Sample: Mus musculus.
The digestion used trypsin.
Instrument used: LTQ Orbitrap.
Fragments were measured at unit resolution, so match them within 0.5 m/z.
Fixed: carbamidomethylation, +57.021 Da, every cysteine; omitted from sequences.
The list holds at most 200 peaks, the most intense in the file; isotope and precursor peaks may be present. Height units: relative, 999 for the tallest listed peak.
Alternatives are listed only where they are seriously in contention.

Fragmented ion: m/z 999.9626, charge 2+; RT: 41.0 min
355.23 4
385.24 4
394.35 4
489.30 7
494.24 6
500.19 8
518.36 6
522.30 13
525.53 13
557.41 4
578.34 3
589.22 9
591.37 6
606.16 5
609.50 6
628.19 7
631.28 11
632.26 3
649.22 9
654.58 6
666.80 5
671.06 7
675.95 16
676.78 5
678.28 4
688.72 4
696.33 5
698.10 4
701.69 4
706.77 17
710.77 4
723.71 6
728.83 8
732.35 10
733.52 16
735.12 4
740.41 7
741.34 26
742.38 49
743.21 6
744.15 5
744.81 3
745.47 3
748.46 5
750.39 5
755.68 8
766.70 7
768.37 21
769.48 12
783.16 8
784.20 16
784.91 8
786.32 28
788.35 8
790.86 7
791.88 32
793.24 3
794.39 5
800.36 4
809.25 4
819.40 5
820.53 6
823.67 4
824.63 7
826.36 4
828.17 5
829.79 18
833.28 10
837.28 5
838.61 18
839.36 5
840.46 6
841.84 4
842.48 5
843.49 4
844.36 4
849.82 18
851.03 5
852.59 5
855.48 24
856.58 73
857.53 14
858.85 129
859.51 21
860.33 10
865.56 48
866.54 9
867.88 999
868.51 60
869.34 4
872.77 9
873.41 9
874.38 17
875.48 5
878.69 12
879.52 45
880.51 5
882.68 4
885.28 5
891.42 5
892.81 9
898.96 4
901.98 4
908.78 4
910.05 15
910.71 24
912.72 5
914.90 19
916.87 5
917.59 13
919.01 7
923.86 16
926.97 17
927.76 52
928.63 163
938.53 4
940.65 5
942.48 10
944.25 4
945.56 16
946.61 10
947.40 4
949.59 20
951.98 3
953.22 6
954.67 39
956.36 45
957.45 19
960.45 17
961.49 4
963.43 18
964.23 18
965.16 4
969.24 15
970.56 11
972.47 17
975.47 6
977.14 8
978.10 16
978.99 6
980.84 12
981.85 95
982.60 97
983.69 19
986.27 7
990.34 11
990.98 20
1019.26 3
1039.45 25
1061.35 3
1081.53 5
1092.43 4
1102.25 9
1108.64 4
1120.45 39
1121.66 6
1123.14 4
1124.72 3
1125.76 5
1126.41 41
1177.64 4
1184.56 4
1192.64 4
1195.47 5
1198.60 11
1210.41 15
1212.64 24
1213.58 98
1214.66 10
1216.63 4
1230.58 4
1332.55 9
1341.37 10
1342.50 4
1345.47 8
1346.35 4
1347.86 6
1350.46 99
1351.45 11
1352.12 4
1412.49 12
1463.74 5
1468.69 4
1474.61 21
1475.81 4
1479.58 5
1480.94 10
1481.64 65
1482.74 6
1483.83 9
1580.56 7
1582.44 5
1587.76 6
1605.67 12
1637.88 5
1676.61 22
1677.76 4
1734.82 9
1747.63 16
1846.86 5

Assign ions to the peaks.
* 741.34 = y(13)²⁺
* 768.37 = b(7)-H2O
* 769.48 = b(7)-H2O+i
* 786.32 = b(7)
* 855.48 = b(8)-H2O
* 858.85 = y(16)-H2O²⁺
* 867.88 = y(16)²⁺
* 879.52 = y(8)
* 880.51 = y(8)+i
* 1039.45 = y(9)
* 1120.45 = b(10)
* 1126.41 = y(10)
* 1213.58 = y(11)
* 1214.66 = y(11)+i
* 1350.46 = y(12)
* 1351.45 = y(12)+i
* 1474.61 = b(13)
* 1475.81 = b(13)+i
* 1481.64 = y(13)
* 1482.74 = y(13)+i
* 1676.61 = b(15)
* 1677.76 = b(15)+i

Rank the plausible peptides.
TYPGVMHSSCPQEMAAVK[Label:13C(6)] - 99%

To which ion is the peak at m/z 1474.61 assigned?
m/z 1474.61 corresponds to b(13), i.e. the first 13 residues (TYPGVMHSSCPQE), charge 1+.

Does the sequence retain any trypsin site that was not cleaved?
No, none.